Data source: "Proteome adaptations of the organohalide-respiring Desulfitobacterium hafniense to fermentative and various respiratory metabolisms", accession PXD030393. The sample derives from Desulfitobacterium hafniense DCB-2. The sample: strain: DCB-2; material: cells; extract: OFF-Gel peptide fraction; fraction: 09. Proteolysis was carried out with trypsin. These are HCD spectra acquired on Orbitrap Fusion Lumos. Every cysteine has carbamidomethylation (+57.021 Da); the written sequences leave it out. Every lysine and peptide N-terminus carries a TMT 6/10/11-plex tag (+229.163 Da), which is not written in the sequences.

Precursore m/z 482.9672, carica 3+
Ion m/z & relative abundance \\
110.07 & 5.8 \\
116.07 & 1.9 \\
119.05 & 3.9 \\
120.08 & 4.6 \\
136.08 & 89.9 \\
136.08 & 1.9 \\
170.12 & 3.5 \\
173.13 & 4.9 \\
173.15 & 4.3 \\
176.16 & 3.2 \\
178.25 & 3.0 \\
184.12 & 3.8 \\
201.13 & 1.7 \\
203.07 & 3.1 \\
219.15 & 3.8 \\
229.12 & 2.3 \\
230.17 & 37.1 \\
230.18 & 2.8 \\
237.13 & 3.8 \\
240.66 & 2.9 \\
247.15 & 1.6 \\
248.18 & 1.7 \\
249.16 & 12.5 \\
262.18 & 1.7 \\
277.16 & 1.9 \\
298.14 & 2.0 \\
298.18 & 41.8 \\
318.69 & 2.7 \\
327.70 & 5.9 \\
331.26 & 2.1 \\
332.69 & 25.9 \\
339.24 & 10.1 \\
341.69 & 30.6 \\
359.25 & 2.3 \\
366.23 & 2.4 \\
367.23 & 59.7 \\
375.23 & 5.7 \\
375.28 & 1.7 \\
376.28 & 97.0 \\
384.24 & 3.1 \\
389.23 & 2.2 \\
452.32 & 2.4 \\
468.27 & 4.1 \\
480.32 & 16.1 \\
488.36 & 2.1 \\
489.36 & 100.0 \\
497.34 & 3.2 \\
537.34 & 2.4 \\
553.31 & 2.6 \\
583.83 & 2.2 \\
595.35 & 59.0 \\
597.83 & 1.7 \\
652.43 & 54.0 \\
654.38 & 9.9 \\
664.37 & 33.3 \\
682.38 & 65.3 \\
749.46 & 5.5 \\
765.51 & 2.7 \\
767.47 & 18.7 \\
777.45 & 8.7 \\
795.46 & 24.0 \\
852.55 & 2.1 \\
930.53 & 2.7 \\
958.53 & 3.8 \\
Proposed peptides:
1. HLDSLYLK 0.99
Modifications: only the fixed ones; Monoisotopic mass: 1445.8648 Da; Matched intensity: 90%; Backbone bonds with an ion: 7 of 7; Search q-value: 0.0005; Protein match: Polyketide cyclase / dehydrase and lipid transport (Dhaf_2935, B8FYN5); Organism: Desulfitobacterium hafniense; Measured neutral mass: 1445.880 Da; Residues the ladder does not order: none
Labelled peaks:
376.28 y1
489.36 y2
652.43 y3
765.51 y4
852.55 y5
367.23 b1
184.12 b1++
480.32 b2
240.66 b2++
595.35 b3
298.18 b3++
682.38 b4
341.69 b4++
795.46 b5
958.53 b6
359.25 y1-NH3
664.37 b4-H2O
332.69 b4-H2O++
777.45 b5-H2O
389.23 b5-H2O++
339.24 a1
452.32 a2
654.38 a4
767.47 a5
930.53 a6
173.13 int SL-CO
201.13 int SL
203.07 int DS
229.12 int LD
249.16 int LY-CO
277.16 int LY
110.07 imm. H
136.08 imm. Y
230.17 whole tag